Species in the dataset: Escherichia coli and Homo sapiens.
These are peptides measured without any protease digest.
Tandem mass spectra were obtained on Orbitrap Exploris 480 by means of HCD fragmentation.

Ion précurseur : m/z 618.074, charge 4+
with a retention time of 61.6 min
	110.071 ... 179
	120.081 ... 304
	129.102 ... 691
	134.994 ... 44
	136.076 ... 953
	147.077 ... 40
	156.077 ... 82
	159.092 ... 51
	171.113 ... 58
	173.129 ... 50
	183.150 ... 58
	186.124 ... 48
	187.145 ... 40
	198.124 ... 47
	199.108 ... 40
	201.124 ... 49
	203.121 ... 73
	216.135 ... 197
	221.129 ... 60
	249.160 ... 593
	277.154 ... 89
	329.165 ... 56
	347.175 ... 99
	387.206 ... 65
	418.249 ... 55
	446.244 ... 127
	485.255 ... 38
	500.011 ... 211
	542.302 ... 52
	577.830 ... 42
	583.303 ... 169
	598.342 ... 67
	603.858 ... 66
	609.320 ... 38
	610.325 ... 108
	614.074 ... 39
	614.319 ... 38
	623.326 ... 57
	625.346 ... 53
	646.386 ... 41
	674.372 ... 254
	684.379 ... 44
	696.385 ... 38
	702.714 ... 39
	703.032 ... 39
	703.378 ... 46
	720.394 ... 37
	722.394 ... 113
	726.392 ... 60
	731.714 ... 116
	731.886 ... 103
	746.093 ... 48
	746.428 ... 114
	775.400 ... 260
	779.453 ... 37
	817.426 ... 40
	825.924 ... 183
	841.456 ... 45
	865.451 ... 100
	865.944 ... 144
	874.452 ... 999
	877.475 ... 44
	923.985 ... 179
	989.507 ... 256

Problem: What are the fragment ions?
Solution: y5 (625.346), y6 (696.385), y10^2+ (610.325), y11^2+ (674.372), y12^2+ (731.886), y13^2+ (775.400), y14^2+ (825.924), y15^2+ (874.452), y15^3+ (583.303), y16^2+ (923.985), y17^2+ (989.507), y19^3+ (731.714), b2 (277.154), b5 (623.326), b6 (722.394), y15-H2O^2+ (865.451), y15-NH3^2+ (865.944), a2 (249.160), internal PT-CO (171.113), internal IS-CO (173.129), internal KG (186.124), internal SK-H2O (198.124), internal PT (199.108), internal IS (201.124), internal SK (216.135), internal SKM-H2O (329.165), internal SKM (347.175), internal SKMV (446.244), immonium F (120.081), immonium Y (136.076)

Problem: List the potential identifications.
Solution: YISKMVPTSDKGRFYAFGRVF - very strong, 99%

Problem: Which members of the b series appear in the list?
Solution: b2, b5 and b6.